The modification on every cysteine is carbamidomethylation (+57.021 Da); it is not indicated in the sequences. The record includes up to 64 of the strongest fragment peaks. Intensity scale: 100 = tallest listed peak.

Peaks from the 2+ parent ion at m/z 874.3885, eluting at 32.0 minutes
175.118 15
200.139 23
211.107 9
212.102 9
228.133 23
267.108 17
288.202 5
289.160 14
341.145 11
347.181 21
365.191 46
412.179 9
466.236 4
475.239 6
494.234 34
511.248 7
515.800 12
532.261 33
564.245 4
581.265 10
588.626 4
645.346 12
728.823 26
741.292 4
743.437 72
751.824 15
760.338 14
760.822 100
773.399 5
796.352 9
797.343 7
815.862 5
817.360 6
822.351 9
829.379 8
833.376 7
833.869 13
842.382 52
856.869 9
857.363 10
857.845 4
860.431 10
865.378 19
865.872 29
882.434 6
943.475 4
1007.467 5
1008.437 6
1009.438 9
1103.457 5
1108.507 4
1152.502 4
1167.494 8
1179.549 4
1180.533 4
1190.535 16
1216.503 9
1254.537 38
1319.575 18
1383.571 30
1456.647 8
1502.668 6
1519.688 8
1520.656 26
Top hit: NIHESCM[Oxidation]SQIGWNR
Posterior probability: 0.99
Formula: C71H110N24O24S2
Calculated mass: 1746.7566 Da
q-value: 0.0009
Protein: Glucose-6-phosphate 1-dehydrogenase (G6PD, P11413)
Residues: 153-166
Organism: Homo sapiens
Peak labels: 760.822 is y12²⁺, 842.382 is parent-CH4SO²⁺, 365.191 is b3, 1254.537 is y10, 494.234 is b4, 532.261 is y4, 1383.571 is y11, 865.872 is parent-NH3²⁺, 728.823 is y12-CH4SO²⁺, 200.139 is a2, 228.133 is b2, 347.181 is b3-H2O, 865.378 is parent-H2O²⁺, 1319.575 is y11-CH4SO, 267.108 is internal HE, 1190.535 is y10-CH4SO, 175.118 is y1, 289.160 is y2, 645.346 is y5, 860.431 is y7, 581.265 is b5, 211.107 is b2-NH3, 1216.503 is b10, 1167.494 is y9, 817.360 is y13²⁺, 475.239 is y3, 1007.467 is y8, 773.399 is y6, 741.292 is b6, 466.236 is a4, 1152.502 is b10-CH4SO, 943.475 is y8-CH4SO

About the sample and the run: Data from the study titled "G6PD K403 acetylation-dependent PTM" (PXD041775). Biological source: Homo sapiens. Recorded for this sample: strain: HEK293T; material: immunoprecipitated Flag-tagged G6PD (gel band); extract: anti-Flag immunoprecipitation, in-gel tryptic digest. The enzyme used for digestion was trypsin. These are HCD spectra acquired on Q Exactive.